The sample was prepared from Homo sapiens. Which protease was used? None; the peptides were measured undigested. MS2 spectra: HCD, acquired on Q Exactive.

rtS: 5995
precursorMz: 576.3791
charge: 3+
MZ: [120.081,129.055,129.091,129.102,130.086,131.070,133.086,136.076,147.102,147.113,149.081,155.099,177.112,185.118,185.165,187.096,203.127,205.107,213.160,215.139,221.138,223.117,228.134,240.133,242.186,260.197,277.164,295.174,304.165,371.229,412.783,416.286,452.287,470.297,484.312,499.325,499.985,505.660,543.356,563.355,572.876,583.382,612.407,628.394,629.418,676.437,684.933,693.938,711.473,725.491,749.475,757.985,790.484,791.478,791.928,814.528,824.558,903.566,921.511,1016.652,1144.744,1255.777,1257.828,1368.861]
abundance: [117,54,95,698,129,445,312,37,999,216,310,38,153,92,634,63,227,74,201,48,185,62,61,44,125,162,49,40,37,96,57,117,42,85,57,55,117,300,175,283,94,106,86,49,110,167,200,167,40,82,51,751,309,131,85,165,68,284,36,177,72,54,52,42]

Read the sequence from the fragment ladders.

The 3+ precursor at m/z 576.3791 corresponds to a neutral mass of 1726.115 Da.

In the y series, reading runs from the C-terminus and begins at water plus a proton (19.018):
y1 147.113: +128.095 = K
y2 260.197: +113.084 = L/I
y? 416.286: +156.089 = a gap that fits R, or G + V (order open)
y? 563.355: +147.069 = F
y? 676.437: +113.082 = L/I
y? 790.484: +114.047 = N
y? 903.566: +113.082 = L/I
y? 1016.652: +113.086 = L/I
y? 1144.744: +128.092 = K
y? 1257.828: +113.084 = L/I
What is left from the last y ion to MH+: 469.29 = a gap, not read here

b series, read from the N-terminus, starting from a proton (1.007):
b2 213.160: +212.153 = a gap that fits L/I + V (order open)
b4 470.297: +257.137 = a gap that fits E + K, or R + T (order open)
b5 583.382: +113.085 = L/I
b6 711.473: +128.091 = K
b7 824.558: +113.085 = L/I
b? 1368.861: +544.303 = a gap, not read here
What is left from the last b ion to MH+ less water: 340.25 = a gap, not read here

Between the cleavages of b 1368.861 and y 416.286, by the precursor mass: 57.02 = G
Between the cleavages of b 1368.861 and y 260.197, by the precursor mass: 99.07 = V

Partial sequence: [212.153 Da][257.137 Da]LKLLNLFGVLK. L stands for leucine or isoleucine, which have the same mass.

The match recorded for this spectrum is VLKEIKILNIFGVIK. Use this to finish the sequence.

212.153: VL, 212.152 by calculation
257.137: KE, 257.138 by calculation
Peptide mass: 1726.112 Da (calculated).

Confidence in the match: confident, 99%
Fragment matches: y1 = 147.113; y2 = 260.197; y4 = 416.286; y5 = 563.355; y6 = 676.437; y7 = 790.484; y8 = 903.566; y8^2+ = 452.287; y9 = 1016.652; y10 = 1144.744; y10^2+ = 572.876; y11 = 1257.828; y11^2+ = 629.418; y12^2+ = 693.938; y13^2+ = 757.985; y13^3+ = 505.660; y14^2+ = 814.528; y14^3+ = 543.356; b2 = 213.160; b4 = 470.297; b5 = 583.382; b6 = 711.473; b7 = 824.558; b7^2+ = 412.783; b12 = 1368.861; b12^2+ = 684.933; y1-18 = 129.102; y1-17 = 130.086; y2-18 = 242.186; y13-17^2+ = 749.475; a2 = 185.165; int LN = 228.134; int FGV = 304.165; int LKE = 371.229; int LKEI = 484.312; int KEIK = 499.325; imm. F = 120.081